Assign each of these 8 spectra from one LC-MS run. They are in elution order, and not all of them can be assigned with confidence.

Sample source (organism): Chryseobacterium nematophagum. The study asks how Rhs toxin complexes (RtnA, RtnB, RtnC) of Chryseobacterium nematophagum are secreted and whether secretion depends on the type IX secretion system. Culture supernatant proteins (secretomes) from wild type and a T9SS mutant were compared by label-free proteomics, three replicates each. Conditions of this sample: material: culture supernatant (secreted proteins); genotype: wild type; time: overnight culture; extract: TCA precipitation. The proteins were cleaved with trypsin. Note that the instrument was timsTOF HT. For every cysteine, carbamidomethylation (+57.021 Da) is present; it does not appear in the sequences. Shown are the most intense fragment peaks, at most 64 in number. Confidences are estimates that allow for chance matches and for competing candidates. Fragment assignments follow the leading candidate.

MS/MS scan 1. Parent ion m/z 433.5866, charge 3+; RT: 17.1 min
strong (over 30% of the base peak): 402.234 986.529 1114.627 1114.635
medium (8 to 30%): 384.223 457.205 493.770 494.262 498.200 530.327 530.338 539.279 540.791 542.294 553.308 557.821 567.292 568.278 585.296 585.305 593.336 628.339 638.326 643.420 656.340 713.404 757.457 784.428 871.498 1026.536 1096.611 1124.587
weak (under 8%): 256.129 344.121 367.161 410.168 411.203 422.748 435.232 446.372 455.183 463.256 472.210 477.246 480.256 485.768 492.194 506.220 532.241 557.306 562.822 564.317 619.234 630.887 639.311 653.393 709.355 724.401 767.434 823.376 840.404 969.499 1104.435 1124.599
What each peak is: 256.13 int(PGT) | 344.12 int(DNN) | 384.22 y4-H2O | 402.23 y4 | 457.21 int(DNNL) | 493.77 y9^2 | 530.33 y5 | 542.29 b5 | 557.82 y10^2 | 593.34 y11^2 | 638.33 b6-H2O | 639.31 b6-NH3 | 643.42 y6 | 656.34 b6 | 757.46 y7 | 871.50 y8 | 969.50 y9-NH3 | 986.53 y9 | 1096.61 y10-H2O | 1114.63 y10
Best candidate: LAKDNNLKPGTK - confident
Elemental formula: C56H99N17O18
Calculated monoisotopic mass: 1297.7354 Da
Error: +2.0 ppm
Matched intensity: 52%
From protein: Outer membrane protein assembly factor BamA (bamA, A0A3M7TE86)
Species: Chryseobacterium nematophagum
Observed mass: 1297.738 Da

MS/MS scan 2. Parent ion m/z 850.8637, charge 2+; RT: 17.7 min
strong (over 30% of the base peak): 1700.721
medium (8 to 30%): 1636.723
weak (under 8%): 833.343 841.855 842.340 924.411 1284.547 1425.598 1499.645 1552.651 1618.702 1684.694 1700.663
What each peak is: 841.86 precursor-H2O^2 | 842.34 precursor-NH3^2 | 924.41 y8 | 1284.55 y11 | 1499.65 y13 | 1700.72 precursor
Best candidate: NSSQSSWGTNDDM[+15.9949]KK - tentative
Observed mass: 1699.713 Da

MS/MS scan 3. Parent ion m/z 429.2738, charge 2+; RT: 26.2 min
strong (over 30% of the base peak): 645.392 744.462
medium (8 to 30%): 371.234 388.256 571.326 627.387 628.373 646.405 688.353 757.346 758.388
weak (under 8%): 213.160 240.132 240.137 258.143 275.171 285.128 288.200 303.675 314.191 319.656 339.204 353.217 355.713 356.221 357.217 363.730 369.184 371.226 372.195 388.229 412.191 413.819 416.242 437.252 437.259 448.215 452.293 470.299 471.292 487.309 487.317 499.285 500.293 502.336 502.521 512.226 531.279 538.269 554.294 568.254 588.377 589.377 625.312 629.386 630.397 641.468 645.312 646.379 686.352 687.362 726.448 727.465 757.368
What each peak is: 213.16 b2 | 258.14 y2-NH3 | 275.17 y2 | 314.19 y6-H2O^2 | 353.22 b4-H2O | 363.73 y7-H2O^2 | 371.23 b4 | 388.26 y3 | 452.29 b5-H2O | 470.30 b5 | 487.32 y4 | 588.38 y5 | 627.39 y6-H2O | 628.37 y6-NH3 | 645.39 y6 | 726.45 y7-H2O | 744.46 y7
Best candidate: LVGTVIQK - confident
Elemental formula: C39H72N10O11
Calculated monoisotopic mass: 856.5382 Da
Error: -6.0 ppm
Matched intensity: 50%
Observed mass: 856.533 Da

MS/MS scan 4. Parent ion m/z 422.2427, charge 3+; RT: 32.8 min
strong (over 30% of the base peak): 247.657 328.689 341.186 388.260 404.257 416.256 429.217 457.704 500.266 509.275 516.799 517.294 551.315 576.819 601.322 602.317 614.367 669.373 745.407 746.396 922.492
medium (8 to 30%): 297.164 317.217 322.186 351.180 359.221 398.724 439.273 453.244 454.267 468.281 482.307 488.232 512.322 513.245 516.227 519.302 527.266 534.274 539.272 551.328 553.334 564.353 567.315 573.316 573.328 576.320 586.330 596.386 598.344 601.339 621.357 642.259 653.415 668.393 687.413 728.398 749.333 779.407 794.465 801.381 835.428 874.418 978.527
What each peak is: 317.22 y3 | 404.26 y4 | 454.27 b4-H2O | 516.80 y9-H2O^2 | 551.32 y5 | 567.32 y10-H2O^2 | 573.33 a5 | 576.32 y10^2 | 576.82 y10^2 13C | 601.32 b5 | 922.49 y8
Best candidate: LTKEEIFSGIK - confident
Elemental formula: C58H97N13O18
Calculated monoisotopic mass: 1263.7075 Da
Error: -0.9 ppm
Matched intensity: 21%
Observed mass: 1263.706 Da

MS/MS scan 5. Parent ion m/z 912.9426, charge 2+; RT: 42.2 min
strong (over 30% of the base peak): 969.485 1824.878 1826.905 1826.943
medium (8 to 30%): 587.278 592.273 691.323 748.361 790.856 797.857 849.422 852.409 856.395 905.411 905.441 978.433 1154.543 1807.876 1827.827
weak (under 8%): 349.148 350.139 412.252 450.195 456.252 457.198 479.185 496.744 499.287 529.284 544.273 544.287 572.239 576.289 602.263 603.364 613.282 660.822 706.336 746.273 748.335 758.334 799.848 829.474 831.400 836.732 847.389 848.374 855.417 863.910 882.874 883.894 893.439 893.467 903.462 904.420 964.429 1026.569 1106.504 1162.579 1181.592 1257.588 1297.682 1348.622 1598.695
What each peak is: 456.25 b4 | 479.19 y4 | 592.27 y5 | 790.86 y15-H2O^2 | 799.85 y15^2 | 847.39 y16-H2O^2 | 856.40 y16^2 | 893.44 y8 | 904.42 precursor-NH3^2 | 1154.54 y11 | 1598.70 y15 | 1824.88 precursor
Best candidate: IINDNTGGFTTVLDGCK - fairly confident
Elemental formula: C77H125N21O28S
Calculated monoisotopic mass: 1823.8724 Da
Error: -0.9 ppm
Matched intensity: 31%
Observed mass: 1823.871 Da
Probable co-eluting peptide: YQGQELQETGFYSFK (2+, m/z 912.92): 349.15 b3 | 544.27 y4 | 748.36 y6 | 1106.50 y9

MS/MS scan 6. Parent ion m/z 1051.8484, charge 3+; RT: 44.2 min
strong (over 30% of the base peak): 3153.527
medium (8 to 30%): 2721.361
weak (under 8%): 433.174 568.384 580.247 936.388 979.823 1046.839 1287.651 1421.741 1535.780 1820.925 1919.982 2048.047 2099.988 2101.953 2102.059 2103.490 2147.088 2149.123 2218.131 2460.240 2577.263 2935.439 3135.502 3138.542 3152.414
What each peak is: 433.17 b4 | 568.38 y5 | 580.25 b5 | 936.39 b8 | 1287.65 y24^2 | 1421.74 y13 | 1535.78 y14 | 1820.93 y17 | 1919.98 y18 | 2048.05 y19 | 2147.09 y20 | 2218.13 y21 | 2460.24 y23 | 2721.36 y25 | 2935.44 y27 | 3153.53 precursor
Best candidate: SMDVFNNQAVQVGDINPNGLNDNEPPKVK - fairly confident
Elemental formula: C134H213N39O47S
Calculated monoisotopic mass: 3152.5197 Da
Error: +1.2 ppm
Matched intensity: 84%
Observed mass: 3152.523 Da

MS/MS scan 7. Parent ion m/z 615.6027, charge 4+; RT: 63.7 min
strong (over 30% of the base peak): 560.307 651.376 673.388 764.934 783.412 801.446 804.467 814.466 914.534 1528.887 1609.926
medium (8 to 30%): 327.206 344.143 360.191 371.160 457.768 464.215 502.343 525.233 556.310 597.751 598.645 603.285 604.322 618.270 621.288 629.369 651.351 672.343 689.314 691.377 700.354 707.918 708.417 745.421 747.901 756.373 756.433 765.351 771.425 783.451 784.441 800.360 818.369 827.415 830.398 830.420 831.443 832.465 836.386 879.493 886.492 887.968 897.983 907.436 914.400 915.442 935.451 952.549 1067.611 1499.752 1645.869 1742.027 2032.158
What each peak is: 327.21 b3 | 502.34 y4 | 556.31 b6 | 651.38 y12^2 | 707.92 y13^2 | 708.42 y13^2 13C | 756.43 y14-NH3^2 | 764.93 y14^2 | 804.47 a8 | 814.47 y15^2 | 832.47 b8 | 952.55 y17^2 | 1528.89 y14 | 1609.93 y15-H2O | 2032.16 y19
Best candidate: NLVTGAYLVNITDEAGKVVLNKK - fairly confident
Elemental formula: C110H187N29O34
Calculated monoisotopic mass: 2458.3795 Da
Error: +0.9 ppm
Matched intensity: 32%
From protein: T9SS C-terminal target domain-containing protein (D1632_00030, A0A3M7LGI3)
Species: Chryseobacterium nematophagum
Observed mass: 2458.382 Da

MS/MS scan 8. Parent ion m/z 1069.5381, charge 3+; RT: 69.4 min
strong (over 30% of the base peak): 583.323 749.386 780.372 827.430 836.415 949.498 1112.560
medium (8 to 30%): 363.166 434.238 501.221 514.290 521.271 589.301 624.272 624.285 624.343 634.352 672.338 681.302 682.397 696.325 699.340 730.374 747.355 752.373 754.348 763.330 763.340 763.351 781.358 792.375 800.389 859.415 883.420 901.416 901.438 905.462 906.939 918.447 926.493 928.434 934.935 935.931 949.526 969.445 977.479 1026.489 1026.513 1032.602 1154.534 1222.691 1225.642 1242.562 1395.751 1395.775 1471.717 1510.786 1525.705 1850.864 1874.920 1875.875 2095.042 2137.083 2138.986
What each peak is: 363.17 b3 | 434.24 y3 | 501.22 int(ELEE) | 521.27 y4 | 624.27 b5 | 634.35 y5 | 681.30 b6 | 749.39 y6 | 752.37 a7 | 763.34 b7-NH3 | 780.37 b7 | 836.42 y7 | 905.46 y16^2 | 949.50 y8 | 1026.51 b9 | 1112.56 y9 | 1225.64 y10 | 1395.75 y12 | 1510.79 y13 | 1850.86 b17-H2O | 2095.04 b19
Best candidate: NFTNFGVFVELEEGIDGLIYISDLSWTK - confident
Elemental formula: C150H220N32O46
Calculated monoisotopic mass: 3205.5859 Da
Error: +2.0 ppm
Matched intensity: 45%
From protein: Small ribosomal subunit protein bS1 (D1631_12990, A0A3M7L991)
Species: Chryseobacterium nematophagum
Observed mass: 3205.592 Da